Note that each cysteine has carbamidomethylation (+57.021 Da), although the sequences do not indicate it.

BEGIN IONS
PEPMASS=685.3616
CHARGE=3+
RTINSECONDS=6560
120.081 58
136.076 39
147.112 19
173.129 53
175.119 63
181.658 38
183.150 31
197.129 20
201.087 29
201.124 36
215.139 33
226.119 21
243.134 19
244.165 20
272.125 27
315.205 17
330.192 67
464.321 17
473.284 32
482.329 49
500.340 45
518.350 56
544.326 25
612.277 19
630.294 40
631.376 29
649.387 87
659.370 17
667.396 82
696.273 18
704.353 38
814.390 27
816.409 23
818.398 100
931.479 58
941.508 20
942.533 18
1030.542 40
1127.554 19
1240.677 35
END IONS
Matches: {"SLAEAAEAAPIVINCAGLGAR": 0.90}
Mods: only the fixed ones; Formula: C87H148N26O29S; Matched intensity: 37%; Bond coverage: 9 of 20; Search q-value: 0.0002; Protein: D-amino-acid oxidase (dao, P9WP27); Location: 161-181; Organism: Mycobacterium tuberculosis; Measured neutral mass: 2053.063 Da; Residues whose order the peaks leave open: S1-L2, A3-A9, P10-I11, G17-A20
Interpreted peaks: 175.119 = y1, 473.284 = y5, 544.326 = y6, 704.353 = y7, 818.398 = y8, 931.479 = y9, 1030.542 = y10, 1240.677 = y12, 201.124 = b2, 814.390 = b9, 173.129 = a2, 244.165 = a3, 272.125 = internal AEA

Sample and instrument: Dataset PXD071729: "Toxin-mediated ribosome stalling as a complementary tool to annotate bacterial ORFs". This sample is of Mycobacterium tuberculosis H37Rv origin. Cleaved with trypsin. MS/MS acquired on Orbitrap Eclipse.